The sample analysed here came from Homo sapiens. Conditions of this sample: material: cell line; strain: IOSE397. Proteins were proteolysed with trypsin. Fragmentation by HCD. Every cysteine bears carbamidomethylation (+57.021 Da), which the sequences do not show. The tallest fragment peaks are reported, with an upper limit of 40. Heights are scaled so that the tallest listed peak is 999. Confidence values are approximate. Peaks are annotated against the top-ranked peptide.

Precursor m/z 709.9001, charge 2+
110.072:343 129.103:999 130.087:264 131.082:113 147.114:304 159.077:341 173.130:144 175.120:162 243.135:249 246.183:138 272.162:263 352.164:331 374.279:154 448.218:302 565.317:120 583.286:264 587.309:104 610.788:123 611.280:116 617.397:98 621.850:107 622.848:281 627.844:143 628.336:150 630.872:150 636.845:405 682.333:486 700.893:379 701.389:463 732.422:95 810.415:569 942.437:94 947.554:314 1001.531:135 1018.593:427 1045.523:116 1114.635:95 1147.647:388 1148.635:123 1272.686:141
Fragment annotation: {"y1-H2O": 129.10, "precursor-NH3++": 701.39, "y9": 1018.59, "b12++": 636.85, "y10": 1147.65, "precursor-H2O++": 700.89, "b2": 159.08, "y8": 947.55, "y1": 147.11, "y1-NH3": 130.09, "b3": 272.16, "int IE": 243.14, "y3": 374.28, "b12-NH3++": 628.34, "y11++": 630.87, "b12-H2O++": 627.84, "b12": 1272.69, "y2": 246.18, "y10-H2O++": 565.32, "b10": 1045.52, "a2": 131.08, "y11-H2O++": 621.85, "b11++": 587.31, "y5": 617.40, "y6": 732.42}
First choice: SAIEASKDKDKVK (confidence 99%)
Modifications: none
Monoisotopic mass: 1417.7777 Da
Matched intensity: 64%
Taxon: Homo sapiens
Observed mass: 1417.786 Da